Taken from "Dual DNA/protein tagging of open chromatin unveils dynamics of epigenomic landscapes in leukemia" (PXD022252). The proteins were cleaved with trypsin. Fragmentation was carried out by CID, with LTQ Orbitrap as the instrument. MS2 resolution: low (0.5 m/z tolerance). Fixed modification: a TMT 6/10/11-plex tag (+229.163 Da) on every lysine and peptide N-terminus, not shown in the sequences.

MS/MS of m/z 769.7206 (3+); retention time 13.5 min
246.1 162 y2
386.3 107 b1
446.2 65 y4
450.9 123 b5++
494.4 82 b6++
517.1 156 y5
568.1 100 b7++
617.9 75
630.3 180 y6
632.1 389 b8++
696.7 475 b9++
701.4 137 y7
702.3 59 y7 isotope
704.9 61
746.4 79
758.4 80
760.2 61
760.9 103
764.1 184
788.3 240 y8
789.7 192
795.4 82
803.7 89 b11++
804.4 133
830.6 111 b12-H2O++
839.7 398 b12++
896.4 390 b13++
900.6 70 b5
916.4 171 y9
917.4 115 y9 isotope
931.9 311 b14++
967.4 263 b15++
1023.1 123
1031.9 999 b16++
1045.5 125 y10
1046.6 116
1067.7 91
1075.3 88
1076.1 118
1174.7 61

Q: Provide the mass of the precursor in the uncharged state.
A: Mass (neutral) 2306.140 Da, computed as (m/z − 1.00728) × 3.

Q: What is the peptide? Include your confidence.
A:
1. RQQEESFQEQSALAAEAR | 99%

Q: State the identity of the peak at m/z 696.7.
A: At m/z 696.7 the ion is b9++, which denotes the first 9 residues (RQQEESFQE), charge 2+.

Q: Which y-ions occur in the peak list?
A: y2, y4, y5, y6, y7, y8, y9 and y10.

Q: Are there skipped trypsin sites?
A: Cleavage was missed after R1, for a total of 1.